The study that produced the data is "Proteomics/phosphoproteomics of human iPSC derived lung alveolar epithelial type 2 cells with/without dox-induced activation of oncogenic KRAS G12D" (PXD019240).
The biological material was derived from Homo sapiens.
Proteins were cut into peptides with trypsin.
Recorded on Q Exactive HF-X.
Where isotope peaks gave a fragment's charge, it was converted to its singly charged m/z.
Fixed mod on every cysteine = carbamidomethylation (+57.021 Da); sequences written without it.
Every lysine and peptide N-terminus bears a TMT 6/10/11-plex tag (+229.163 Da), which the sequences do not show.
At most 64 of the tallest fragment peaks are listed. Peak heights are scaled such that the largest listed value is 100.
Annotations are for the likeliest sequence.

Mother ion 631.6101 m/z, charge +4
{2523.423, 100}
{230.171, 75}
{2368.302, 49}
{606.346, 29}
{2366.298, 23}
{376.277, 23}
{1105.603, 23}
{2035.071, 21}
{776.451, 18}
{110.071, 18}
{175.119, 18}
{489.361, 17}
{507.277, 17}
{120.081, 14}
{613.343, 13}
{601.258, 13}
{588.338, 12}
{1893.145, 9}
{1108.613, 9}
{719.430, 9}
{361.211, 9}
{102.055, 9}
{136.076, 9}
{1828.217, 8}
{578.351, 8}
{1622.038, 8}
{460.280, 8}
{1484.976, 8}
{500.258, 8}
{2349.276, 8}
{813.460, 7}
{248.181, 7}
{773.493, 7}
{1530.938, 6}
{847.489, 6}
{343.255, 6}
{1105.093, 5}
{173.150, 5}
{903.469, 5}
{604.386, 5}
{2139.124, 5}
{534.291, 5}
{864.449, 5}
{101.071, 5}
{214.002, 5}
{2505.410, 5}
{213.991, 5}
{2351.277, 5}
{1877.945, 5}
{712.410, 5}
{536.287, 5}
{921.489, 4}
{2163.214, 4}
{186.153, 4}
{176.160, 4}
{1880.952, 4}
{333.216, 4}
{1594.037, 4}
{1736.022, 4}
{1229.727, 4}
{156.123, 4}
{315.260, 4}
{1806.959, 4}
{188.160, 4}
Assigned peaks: y1 +K at 376.277, y2 +I at 489.361, y3 +D at 604.386, y9 at 1530.938, y14 at 2163.214, b1 +M at 361.211, b2 +V at 460.280, b3 +Q at 588.338, b5 +FE at 864.449, b11 at 1806.959, b13 +ID at 2035.071, a1 at 333.216, p at 2523.423, imm. Q at 101.071, imm. E at 102.055, imm. F at 120.081, tag ion at 230.171
Candidate peptides: {"MVQFEENGRKEIDIK": 0.99}
Mods: only the fixed ones; Formula: C103[13C]12H190N25[15N]3O32S; Error: -0.9 ppm; Share of listed intensity explained: 42%; Backbone bonds with an ion: 9 of 14; Source protein: T-complex protein 1 subunit gamma (CCT3, P49368); Species: Homo sapiens